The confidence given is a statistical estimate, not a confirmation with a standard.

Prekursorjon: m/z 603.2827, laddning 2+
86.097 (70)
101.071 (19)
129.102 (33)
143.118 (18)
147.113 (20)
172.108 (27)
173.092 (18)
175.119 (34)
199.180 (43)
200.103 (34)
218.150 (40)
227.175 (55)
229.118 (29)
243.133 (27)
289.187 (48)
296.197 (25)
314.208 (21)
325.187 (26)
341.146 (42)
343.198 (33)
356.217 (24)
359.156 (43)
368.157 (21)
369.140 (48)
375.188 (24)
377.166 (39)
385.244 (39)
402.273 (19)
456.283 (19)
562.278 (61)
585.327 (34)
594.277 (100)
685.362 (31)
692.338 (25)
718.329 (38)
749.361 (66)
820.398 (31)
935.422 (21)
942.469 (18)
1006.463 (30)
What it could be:
1. QAADAGGAELM(ox)R, probability 99%
Modified residues: oxidation on M11; Elemental formula: C47H80N16O19S; Calculated mass: 1204.5506 Da; Precursor error: +0.2 ppm; Precursor neutral mass: 1204.551 Da; Order not fixed by the main ion series: Q1-A2, G7-M11
Assigned peaks: 86.097 imm L/I, 101.071 a1, 172.108 a2, 175.119 y1, 200.103 b2, 368.157 b4-H2O, 369.140 b4-NH3, 375.188 y7²⁺, 594.277 precursor-H2O²⁺, 685.362 y7-CH4SO, 692.338 y6, 749.361 y7, 820.398 y8, 935.422 y9, 942.469 y10-CH4SO, 1006.463 y10

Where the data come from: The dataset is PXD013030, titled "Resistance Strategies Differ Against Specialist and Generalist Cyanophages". The sample: organism: Synechococcus; treatment: cyanophage infection. Protease used: trypsin. Instrument and fragmentation method: Q Exactive, HCD.